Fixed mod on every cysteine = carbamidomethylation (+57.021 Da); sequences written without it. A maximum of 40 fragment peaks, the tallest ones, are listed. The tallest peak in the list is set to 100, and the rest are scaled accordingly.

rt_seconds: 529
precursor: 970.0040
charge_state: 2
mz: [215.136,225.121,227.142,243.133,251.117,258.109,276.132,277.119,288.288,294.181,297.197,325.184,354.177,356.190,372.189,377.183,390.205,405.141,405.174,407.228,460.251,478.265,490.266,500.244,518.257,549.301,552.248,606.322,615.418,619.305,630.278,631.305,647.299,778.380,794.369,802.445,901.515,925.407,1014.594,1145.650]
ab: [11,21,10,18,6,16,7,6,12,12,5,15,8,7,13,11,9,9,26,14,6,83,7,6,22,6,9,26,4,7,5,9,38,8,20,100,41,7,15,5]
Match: (ac)-LSFQEFMIVPVGAPSFK
Certainty: 90%
PTMs: acetylation on the N-terminus
Chemical formula: C93H139N19O24S
Calculated mass: 1937.9961 Da
Precursor error: -1.4 ppm
Bond coverage: 12 of 16
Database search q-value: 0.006
Protein's organism: Plasmodium falciparum
Fragment assignments:
215.136	a2+
225.121	b2-H2O+
243.133	b2+
258.109	internal QE
276.132	internal FQ
277.119	internal EF
294.181	y2+
325.184	internal PVGA
372.189	b3-H2O+
390.205	b3+
405.174	internal FQE
460.251	y4-H2O+
478.265	y4+
490.266	a4+
500.244	b4-H2O+
518.257	b4+
549.301	y5+
606.322	y6+
619.305	a5+
630.278	b5-NH3+
647.299	b5+
794.369	b6+
802.445	y8+
901.515	y9+
925.407	b7+
1014.594	y10+
1145.650	y11+

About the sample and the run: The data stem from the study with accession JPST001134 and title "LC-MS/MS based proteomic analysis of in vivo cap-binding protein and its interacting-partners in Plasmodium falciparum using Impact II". Sampled organism(s): Plasmodium falciparum 3D7. Conditions of this sample: strain: 3D7. The proteins were cleaved with trypsin. Measurements were performed with impact II as the instrument.